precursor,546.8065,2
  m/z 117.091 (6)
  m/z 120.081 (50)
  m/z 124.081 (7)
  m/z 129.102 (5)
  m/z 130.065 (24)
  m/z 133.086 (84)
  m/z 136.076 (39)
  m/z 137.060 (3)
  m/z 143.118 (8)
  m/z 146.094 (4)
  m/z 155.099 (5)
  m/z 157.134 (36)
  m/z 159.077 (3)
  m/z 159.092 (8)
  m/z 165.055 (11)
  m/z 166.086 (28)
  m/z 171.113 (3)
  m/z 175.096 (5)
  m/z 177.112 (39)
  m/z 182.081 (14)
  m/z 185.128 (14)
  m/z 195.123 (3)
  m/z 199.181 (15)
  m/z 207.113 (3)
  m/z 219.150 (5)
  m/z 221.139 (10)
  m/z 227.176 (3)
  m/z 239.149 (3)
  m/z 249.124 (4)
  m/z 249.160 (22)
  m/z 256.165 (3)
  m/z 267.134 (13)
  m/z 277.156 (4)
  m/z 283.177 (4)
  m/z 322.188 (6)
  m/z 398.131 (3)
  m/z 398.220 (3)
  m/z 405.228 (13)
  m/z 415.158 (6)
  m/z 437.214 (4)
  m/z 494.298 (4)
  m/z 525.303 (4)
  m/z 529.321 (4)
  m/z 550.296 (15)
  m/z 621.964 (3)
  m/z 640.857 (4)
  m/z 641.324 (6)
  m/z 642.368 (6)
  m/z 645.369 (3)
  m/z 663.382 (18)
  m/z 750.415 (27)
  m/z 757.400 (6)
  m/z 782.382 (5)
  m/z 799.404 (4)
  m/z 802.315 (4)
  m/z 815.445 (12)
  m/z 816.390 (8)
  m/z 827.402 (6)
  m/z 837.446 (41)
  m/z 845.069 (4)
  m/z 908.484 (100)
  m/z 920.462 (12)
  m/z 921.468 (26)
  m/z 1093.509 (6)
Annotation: 166.086 [y1]; 322.188 [y2]; 437.214 [y3]; 550.296 [y4]; 663.382 [y5]; 750.415 [y6]; 837.446 [y7]; 908.484 [y8]; 185.128 [b2]; 256.165 [b3]; 645.369 [y5-H2O]; 525.303 [b6-H2O]; 157.134 [a2]; 159.077 [int. AS]; 199.181 [int. LL-CO]; 227.176 [int. LL]; 120.081 [F immonium]
Top candidate: ALASSLLDRF (very high)
Mass error: +0.9 ppm; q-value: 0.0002; From protein: Cyclin-I (CCNI, Q14094); Taxon: Homo sapiens; Neutral mass: 1091.598 Da; Order not fixed by the main ion series: A1-L2

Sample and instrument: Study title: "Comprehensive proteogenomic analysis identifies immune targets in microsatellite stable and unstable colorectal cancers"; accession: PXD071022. The origin of the sample is Homo sapiens. Sample conditions: material: primary tumor tissue (colon); clinical group: gastrointestinal stromal tumor; extract: HLA class I peptides (W6/32 immunoprecipitation). Digestion protocol: none (no protease). Spectra from Orbitrap Ascend.